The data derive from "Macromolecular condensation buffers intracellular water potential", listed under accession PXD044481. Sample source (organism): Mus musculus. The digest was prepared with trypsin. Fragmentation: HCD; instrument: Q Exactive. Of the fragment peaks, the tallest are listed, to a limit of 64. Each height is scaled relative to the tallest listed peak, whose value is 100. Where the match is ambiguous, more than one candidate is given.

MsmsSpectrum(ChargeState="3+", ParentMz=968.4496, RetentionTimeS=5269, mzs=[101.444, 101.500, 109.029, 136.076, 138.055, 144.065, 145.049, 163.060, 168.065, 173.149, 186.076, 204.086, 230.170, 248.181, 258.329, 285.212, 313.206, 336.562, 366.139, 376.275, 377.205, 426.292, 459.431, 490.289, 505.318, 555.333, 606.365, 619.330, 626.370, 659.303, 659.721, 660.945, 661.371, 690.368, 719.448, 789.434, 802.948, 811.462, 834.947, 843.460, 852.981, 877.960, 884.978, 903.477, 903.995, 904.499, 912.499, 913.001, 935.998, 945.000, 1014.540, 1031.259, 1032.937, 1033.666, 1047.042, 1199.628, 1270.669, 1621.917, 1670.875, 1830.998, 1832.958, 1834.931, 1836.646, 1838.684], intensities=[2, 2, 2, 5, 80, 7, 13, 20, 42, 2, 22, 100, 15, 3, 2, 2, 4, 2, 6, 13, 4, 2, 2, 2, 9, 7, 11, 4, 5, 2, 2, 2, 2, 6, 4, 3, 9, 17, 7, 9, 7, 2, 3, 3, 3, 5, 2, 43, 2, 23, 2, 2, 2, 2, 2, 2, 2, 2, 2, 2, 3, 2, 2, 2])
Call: [+229.1629]-M[+15.9949]LEAYN[+1216.4229]LTEK[+229.1629] selected as M+1 (0.90)
Chemical formula: C115[13C]8H202N16[15N]2O58S | Monoisotopic mass: 2901.3340 Da | Explained intensity: 66% | Bond coverage: 8 of 9 | From protein: Collagen alpha-1(XII) chain (Col12a1, Q60847) | Position in protein: 2525-2534 | Organism: Mus musculus | Neutral mass: 2902.327 Da (M+1 peak)
Peak labels: 136.076 = immonium Y, 138.055 = HexNAc fragment oxonium, 144.065 = HexNAc fragment oxonium, 168.065 = HexNAc-2H2O oxonium, 186.076 = HexNAc-H2O oxonium, 204.086 = HexNAc oxonium, 230.170 = cleaved tag, 366.139 = HexHexNAc oxonium, 376.275 = y1, 377.205 = b1, 426.292 = b2-CH4SO, 490.289 = b2, 505.318 = y2, 555.333 = b3-CH4SO, 606.365 = y3, 619.330 = b3, 626.370 = b4-CH4SO, 690.368 = b4, 719.448 = y4, 789.434 = b5-CH4SO, 843.460 = Y0^2, 903.477 = b6-CH4SO, 945.000 = Y1^2